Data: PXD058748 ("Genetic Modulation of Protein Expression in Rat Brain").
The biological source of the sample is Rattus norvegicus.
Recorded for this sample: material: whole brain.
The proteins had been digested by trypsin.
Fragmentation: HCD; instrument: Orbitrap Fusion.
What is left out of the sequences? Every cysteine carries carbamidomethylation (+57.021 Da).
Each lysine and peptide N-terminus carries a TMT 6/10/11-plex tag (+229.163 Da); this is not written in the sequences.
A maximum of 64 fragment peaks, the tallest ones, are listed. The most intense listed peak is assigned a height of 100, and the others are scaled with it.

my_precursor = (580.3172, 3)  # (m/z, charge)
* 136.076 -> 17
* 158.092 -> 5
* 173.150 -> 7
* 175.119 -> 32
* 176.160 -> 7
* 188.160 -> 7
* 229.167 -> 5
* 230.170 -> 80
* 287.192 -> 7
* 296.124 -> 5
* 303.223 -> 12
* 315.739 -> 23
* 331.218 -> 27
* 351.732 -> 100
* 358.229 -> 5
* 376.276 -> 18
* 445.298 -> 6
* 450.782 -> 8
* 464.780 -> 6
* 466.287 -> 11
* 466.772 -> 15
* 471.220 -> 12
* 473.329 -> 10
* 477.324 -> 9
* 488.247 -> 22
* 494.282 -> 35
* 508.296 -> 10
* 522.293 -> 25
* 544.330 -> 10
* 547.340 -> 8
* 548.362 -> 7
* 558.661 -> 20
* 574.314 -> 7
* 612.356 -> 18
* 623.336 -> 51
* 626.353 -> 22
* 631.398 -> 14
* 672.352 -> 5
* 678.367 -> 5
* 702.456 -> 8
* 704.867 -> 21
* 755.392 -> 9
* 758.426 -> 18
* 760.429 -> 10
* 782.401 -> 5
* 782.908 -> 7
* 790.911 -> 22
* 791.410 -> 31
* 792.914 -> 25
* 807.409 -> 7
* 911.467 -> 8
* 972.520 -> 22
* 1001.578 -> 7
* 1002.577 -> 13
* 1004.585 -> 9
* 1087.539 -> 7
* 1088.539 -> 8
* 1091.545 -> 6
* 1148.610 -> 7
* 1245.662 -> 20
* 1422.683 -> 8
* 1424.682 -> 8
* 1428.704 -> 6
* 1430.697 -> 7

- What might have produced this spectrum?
  #1 TYPSESKPSER [confident, 99%]

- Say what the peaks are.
  136.076 is imm(Y) | 158.092 is y1-NH3 | 175.119 is y1 | 230.170 is whole tag | 303.223 is a1 | 331.218 is b1 | 466.287 is a2 | 466.772 is y6²⁺ | 471.220 is y4-NH3 | 488.247 is y4 | 494.282 is b2 | 522.293 is y7-H2O²⁺ | 574.314 is parent-H2O³⁺ | 623.336 is y9²⁺ | 626.353 is b7²⁺ | 678.367 is b4 | 704.867 is y10²⁺ | 758.426 is PSESK internal | 807.409 is b5 | 1148.610 is y8 | 1245.662 is y9

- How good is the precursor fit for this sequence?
  From the calculated m/z, 580.3174, an error of -0.3 ppm follows.

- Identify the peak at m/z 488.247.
  The signal at m/z 488.247 is annotated y4: the last 4 residues (PSER), charge 1+.

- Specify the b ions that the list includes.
  b1, b2, b4, b5 and b7.